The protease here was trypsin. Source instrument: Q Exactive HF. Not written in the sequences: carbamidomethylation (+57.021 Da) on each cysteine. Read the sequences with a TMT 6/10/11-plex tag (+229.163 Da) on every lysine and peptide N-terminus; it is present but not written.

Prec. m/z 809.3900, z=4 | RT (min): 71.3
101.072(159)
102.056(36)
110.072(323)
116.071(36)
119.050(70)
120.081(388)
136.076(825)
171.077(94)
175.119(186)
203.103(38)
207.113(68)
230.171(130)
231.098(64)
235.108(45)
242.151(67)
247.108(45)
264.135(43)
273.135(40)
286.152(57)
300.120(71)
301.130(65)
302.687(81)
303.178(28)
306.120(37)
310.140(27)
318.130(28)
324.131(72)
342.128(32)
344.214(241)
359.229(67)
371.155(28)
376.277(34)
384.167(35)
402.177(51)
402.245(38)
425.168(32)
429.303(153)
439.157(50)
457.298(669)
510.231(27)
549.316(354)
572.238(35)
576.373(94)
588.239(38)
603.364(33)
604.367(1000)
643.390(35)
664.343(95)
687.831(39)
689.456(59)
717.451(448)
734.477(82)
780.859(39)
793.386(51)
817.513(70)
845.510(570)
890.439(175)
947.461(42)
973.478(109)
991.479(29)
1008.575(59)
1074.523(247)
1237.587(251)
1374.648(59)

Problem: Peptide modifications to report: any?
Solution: Yes. To be listed: oxidation on M17.

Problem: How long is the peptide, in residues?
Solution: 25 residues in total.

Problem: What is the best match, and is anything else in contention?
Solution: NIFLQYASTEVDGEHYM(ox)TPEDFVQR (confidence 99%)

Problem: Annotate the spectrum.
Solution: 101.072 = immonium Q | 102.056 = immonium E | 110.072 = immonium H | 120.081 = immonium F | 136.076 = immonium Y | 175.119 = y1 | 203.103 = internal TE-28 | 207.113 = internal YA-28 | 230.171 = tag ion | 231.098 = internal TE | 235.108 = internal YA | 242.151 = internal LQ | 273.135 = internal HY-28 | 286.152 = y2-17 | 300.120 = internal STE-18 | 301.130 = internal HY | 303.178 = y2 | 306.120 = internal GEH-18 | 318.130 = internal STE | 324.131 = internal GEH | 342.128 = internal PED | 344.214 = b1 | 402.245 = y3 | 429.303 = a2 | 439.157 = internal DGEH | 457.298 = b2 | 549.316 = y4 | 576.373 = a3 | 604.367 = b3 | 664.343 = y5 | 689.456 = a4 | 717.451 = b4 | 793.386 = y6 | 817.513 = a5 | 845.510 = b5 | 890.439 = y7 | 973.478 = y8-18 | 991.479 = y8 | 1008.575 = b6 | 1074.523 = y9-64 | 1237.587 = y10-64 | 1374.648 = y11-64

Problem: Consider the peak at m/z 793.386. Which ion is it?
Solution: The signal at m/z 793.386 is annotated y6: the last 6 residues (EDFVQR), charge 1+.